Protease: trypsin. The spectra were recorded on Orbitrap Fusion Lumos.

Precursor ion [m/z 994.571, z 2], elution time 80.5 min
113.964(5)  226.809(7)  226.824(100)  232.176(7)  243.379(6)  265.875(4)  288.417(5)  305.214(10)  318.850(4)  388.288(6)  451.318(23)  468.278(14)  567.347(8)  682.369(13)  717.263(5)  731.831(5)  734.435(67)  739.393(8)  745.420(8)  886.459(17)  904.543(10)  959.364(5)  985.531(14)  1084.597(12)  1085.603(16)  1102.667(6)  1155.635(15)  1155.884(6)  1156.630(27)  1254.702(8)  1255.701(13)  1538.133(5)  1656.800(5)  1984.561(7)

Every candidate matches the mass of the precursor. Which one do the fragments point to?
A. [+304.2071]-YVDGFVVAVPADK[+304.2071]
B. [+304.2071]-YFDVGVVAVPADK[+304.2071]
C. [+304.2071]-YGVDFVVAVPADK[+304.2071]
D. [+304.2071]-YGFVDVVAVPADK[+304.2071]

[+304.2071]-YVDGFVVAVPADK[+304.2071], labeled A. Matched b and y ions by option: 13 for A, 10 for B, 11 for C and 10 for D.

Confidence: 99%
Peak labels: 451.318 (y_1), 734.435 (y_4), 904.543 (y_6), 1102.667 (y_8), 468.278 (b_1), 567.347 (b_2), 682.369 (b_3), 739.393 (b_4), 886.459 (b_5), 985.531 (b_6), 1084.597 (b_7), 1155.635 (b_8), 1254.702 (b_9), 305.214 (cleaved tag), 1085.603 (b_7 13C)